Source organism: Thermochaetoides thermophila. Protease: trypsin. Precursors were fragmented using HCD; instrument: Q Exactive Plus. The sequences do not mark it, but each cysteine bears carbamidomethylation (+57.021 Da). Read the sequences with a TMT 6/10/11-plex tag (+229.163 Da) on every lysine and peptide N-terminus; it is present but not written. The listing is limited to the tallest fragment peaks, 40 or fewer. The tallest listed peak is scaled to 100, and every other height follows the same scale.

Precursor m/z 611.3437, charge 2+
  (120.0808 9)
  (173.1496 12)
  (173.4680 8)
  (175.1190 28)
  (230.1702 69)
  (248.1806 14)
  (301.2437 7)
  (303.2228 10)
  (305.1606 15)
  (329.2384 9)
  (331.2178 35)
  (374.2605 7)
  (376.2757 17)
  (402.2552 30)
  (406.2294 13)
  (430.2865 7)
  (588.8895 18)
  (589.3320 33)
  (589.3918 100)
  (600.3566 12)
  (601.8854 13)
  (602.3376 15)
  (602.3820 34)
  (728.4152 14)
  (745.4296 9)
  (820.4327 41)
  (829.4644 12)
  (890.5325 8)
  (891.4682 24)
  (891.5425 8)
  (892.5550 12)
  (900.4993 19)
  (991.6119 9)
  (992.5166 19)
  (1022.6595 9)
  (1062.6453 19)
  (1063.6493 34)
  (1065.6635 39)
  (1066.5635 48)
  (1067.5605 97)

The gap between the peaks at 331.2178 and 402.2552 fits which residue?
The observed gap, 71.0374, agrees with the residue mass of alanine (A), 71.0371.

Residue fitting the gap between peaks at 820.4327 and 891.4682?
The gap equals 71.0355 and corresponds to alanine (A), which has a residue mass of 71.0371.

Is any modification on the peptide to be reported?
No, there is none to report.

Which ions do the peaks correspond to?
120.0808: Imm-F
175.1190: y1
230.1702: whole tag
303.2228: a1
305.1606: y2-NH3
331.2178: b1
374.2605: a2
402.2552: b2
600.3566: b4
602.3376: precursor-H2O++
728.4152: b5
820.4327: y7
829.4644: b6
891.4682: y8
900.4993: b7

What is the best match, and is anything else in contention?
TAPTQTAFR (99%)

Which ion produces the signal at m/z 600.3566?
Assignment for m/z 600.3566: b4, i.e. the first 4 residues (TAPT), charge 1+.

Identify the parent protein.
Elongation factor 3 (CTHT_0030910, G0S468, Chaetomium thermophilum), residues 172 to 180.